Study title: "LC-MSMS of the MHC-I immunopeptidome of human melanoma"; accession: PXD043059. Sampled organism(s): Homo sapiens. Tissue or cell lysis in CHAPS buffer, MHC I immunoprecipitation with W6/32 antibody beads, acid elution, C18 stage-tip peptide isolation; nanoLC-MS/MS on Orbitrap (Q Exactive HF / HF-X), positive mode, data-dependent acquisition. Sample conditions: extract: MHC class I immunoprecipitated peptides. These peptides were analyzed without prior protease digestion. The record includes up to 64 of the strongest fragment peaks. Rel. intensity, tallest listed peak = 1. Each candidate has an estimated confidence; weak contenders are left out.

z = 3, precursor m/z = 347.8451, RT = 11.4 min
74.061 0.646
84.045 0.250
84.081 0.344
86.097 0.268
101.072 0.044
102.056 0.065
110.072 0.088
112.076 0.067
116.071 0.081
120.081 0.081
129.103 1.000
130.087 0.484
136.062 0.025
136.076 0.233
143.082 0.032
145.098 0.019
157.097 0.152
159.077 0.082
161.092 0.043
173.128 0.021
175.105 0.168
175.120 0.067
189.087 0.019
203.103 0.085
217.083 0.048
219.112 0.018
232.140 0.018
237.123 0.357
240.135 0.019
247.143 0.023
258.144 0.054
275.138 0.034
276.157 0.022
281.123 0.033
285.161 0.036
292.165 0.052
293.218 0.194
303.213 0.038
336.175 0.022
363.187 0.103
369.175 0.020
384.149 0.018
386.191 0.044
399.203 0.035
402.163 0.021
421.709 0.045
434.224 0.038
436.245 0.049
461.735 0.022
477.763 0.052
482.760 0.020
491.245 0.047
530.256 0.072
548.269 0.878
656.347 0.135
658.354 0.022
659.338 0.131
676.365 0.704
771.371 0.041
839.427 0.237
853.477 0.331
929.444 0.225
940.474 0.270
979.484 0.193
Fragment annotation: 74.061 -> y1^2; 276.157 -> y2; 363.187 -> y3; 434.224 -> y4; 491.245 -> y5; 548.269 -> y6; 676.365 -> y7; 839.427 -> y8; 940.474 -> y9; 203.103 -> b2; 129.103 -> y1-H2O; 130.087 -> y1-NH3; 258.144 -> y2-H2O; 237.123 -> y5-H2O^2; 530.256 -> y6-H2O; 658.354 -> y7-H2O; 659.338 -> y7-NH3; 461.735 -> y9-H2O^2; 175.105 -> a2; 159.077 -> internal AS; 189.087 -> internal SE-CO; 217.083 -> internal SE; 292.165 -> internal YK; 84.045 -> imm. E-H2O; 84.081 -> imm. K-NH3; 102.056 -> imm. E; 136.076 -> imm. Y
Candidate: TTYKGGASEK, probability 99%
Formula: C44H72N12O17 | Precursor error: -0.4 ppm | Share of listed intensity explained: 71% | Bond coverage: 9 of 9 | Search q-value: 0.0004 | Protein match: Transcription factor 20 (TCF20, Q9UGU0) | Observed mass: 1040.513 Da | Order taken from the database: none